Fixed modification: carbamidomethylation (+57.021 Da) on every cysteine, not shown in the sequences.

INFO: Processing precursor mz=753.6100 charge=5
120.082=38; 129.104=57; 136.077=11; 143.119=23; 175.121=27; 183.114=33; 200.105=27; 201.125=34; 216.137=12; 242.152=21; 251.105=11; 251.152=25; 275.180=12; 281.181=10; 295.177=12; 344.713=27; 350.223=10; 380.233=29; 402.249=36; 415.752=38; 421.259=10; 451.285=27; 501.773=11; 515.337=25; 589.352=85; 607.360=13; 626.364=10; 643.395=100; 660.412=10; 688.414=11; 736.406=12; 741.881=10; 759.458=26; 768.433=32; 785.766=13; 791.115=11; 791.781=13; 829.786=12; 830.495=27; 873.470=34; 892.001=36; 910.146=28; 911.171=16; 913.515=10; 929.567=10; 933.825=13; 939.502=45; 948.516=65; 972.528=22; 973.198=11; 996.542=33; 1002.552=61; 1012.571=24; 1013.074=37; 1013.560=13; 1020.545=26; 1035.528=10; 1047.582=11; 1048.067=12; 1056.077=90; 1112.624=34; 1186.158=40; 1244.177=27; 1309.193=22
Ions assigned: 120.082 (immonium F), 136.077 (immonium Y), 175.121 (y1), 201.125 (a2), 216.137 (internal SK), 242.152 (internal QL), 251.152 (internal IH), 295.177 (b5-H2O^2+), 344.713 (b6-H2O^2+), 350.223 (internal IHV), 380.233 (b7-H2O^2+), 402.249 (y3), 415.752 (b8-H2O^2+), 421.259 (internal IHVA), 501.773 (y8^2+), 515.337 (y4), 589.352 (b5-H2O), 607.360 (b5), 626.364 (y5-NH3), 643.395 (y5), 688.414 (b6-H2O), 759.458 (b7-H2O), 768.433 (y12^2+), 791.115 (y19^3+), 830.495 (b8-H2O), 929.567 (b9-H2O), 939.502 (y15-H2O^2+), 948.516 (y15^2+), 996.542 (y25^3+), 1002.552 (y8), 1012.571 (y16^2+), 1013.074 (y16^2+ M+1), 1047.582 (y17-NH3^2+), 1056.077 (y17^2+), 1112.624 (y18^2+), 1186.158 (y19^2+), 1309.193 (y21^2+)
Best candidate: EVKIHVAAVAQ[+0.9840]MDFISKNFVYRTLPFDQLVQR
Match probability: 0.65
Other contenders: EVKIHVAAVAQMDFISKNFVYRTLPFDQLVQR selected as M+1 0.20
The extra dalton could be deamidation or an isotope peak.
Source protein: tRNA wybutosine-synthesizing protein 5 (TYW5, A2RUC4); Residues: 57-88

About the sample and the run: This one is from Homo sapiens. Protease used: trypsin. Fragmentation mode: HCD.